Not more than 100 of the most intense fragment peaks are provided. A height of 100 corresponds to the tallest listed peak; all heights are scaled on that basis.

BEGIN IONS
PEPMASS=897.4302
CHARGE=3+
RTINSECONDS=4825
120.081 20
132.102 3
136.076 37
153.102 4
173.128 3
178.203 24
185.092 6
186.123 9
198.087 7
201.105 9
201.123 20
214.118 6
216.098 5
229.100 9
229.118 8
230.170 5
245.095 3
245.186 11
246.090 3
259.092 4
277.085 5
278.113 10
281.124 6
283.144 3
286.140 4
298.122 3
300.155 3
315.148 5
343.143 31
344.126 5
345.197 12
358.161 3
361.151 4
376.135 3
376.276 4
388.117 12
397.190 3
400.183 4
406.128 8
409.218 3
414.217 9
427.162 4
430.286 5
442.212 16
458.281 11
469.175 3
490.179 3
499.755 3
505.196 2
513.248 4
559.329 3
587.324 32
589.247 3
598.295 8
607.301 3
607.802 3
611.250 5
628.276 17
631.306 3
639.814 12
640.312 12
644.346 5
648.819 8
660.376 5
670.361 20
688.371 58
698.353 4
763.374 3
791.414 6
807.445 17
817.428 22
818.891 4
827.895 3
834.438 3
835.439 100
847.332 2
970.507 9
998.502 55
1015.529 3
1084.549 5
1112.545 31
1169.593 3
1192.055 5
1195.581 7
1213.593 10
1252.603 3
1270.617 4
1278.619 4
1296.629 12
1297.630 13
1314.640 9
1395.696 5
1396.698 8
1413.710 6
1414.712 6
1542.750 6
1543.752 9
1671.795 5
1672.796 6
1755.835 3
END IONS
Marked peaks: b5 (835.439); b4 (688.371); b6 (998.502); imm. Y (136.076); b3 (587.324); internal PMN (343.143); b7 (1112.545); b5-H2O (817.428); b4-H2O (670.361); internal TV (201.123); imm. F (120.081); a5 (807.445); internal PMNVAD (628.276); internal PMNV (442.212); b9-H2O isotope (1297.630); internal EEM[Oxidation]-H2O (388.117); b9-H2O (1296.629); b1 (345.197); y2 (245.186); b2 (458.281); b8 (1213.593); internal YN (278.113); internal NV-CO (186.123); b11 isotope (1543.752); b9 (1314.640); internal PM-CO (201.105); internal PM (229.100); a6 (970.507); internal EEM[Oxidation] (406.128); internal VE (229.118); b10-H2O isotope (1396.698); b8-H2O (1195.581); internal NT-H2O (198.087); b12 isotope (1672.796); b11 (1542.750); b10 isotope (1414.712); b10 (1413.710); internal NV (214.118); internal EM[Oxidation] (277.085); b10-H2O (1395.696); a7 (1084.549); a4 (660.376); whole tag (230.170); internal NT (216.098); b12 (1671.795); a2 (430.286); internal VAD (286.140); internal NVAD (400.183); internal EE (259.092); internal PMNVA (513.248); a3 (559.329); internal M[Oxidation]PMN (490.179); internal TV-CO (173.128); internal M[Oxidation]P (245.095); internal ADL (300.155); internal VEE (358.161); internal MN (246.090); internal M[Oxidation]PM (376.135); y1 (132.102); internal VEEM[Oxidation] (505.196)
Putative peptide: [TMT6plex]-DIETFYNTTVEEM[Oxidation]PMNVADLI
Confidence in the match: 0.65
Alternatives: [TMT6plex]-DIETFYNTTVEEMPM[Oxidation]NVADLI [0.30]
Precursor neutral mass: 2689.269 Da

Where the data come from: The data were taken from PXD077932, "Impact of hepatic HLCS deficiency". Derived from Mus musculus. Conditions of this sample: run type: fraction series; material: liver; genotype: Hlcs floxed; time: 24 h fasted; tmt mix: eGFP-injected control and iCre-injected Hlcs liver knockout; fraction: 15. Protein cleavage by trypsin. Instrument: Orbitrap Fusion Lumos (fragmentation by HCD).